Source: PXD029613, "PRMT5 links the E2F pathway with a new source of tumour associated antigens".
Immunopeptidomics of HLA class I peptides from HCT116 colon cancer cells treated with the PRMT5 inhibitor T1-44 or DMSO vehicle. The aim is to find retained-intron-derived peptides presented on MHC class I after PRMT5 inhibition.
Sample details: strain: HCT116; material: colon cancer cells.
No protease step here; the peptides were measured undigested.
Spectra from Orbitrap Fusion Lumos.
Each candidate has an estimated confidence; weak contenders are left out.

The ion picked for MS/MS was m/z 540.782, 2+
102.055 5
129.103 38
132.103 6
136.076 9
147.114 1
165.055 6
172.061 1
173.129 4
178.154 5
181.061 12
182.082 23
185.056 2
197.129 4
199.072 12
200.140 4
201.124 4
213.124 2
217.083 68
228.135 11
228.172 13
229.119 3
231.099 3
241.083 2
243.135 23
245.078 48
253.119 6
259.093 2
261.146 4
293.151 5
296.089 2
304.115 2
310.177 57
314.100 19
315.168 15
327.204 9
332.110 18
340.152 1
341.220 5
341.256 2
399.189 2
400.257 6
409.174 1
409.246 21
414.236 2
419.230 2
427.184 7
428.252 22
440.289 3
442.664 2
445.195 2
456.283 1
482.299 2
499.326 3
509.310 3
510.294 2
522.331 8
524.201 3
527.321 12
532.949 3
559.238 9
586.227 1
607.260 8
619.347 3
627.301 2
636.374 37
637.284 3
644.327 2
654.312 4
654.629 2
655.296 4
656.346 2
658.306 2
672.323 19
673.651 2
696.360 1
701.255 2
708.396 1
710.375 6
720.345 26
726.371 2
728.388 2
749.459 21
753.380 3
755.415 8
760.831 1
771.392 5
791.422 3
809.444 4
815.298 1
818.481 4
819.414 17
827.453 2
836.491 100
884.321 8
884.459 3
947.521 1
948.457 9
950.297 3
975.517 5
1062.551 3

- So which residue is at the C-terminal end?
  It is tyrosine (Y).

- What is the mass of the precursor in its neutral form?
  1079.549 Da, calculated as (m/z − 1.00728) × 2.

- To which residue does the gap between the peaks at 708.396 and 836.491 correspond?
  Between the peaks lies a gap of 128.095, matching lysine (K), for which the residue mass is 128.095.

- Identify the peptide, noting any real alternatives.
  EDKADLVKY, 95%

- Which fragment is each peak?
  [(102.055, "a1+"), (136.076, "Y immonium"), (182.082, "y1+"), (200.140, "internal KA"), (201.124, "internal DL-CO"), (217.083, "a2+"), (228.172, "internal VK"), (229.119, "internal DL"), (245.078, "b2+"), (293.151, "y2-NH3+"), (310.177, "y2+"), (315.168, "internal DKA"), (341.256, "internal LVK"), (409.246, "y3+"), (427.184, "b4-NH3+"), (428.252, "internal KADL"), (456.283, "internal DLVK"), (522.331, "y4+"), (559.238, "b5+"), (619.347, "y5-H2O+"), (644.327, "a6+"), (654.312, "b6-H2O+"), (655.296, "b6-NH3+"), (672.323, "b6+"), (708.396, "y6+"), (753.380, "b7-H2O+"), (771.392, "b7+"), (818.481, "y7-H2O+"), (836.491, "y7+")]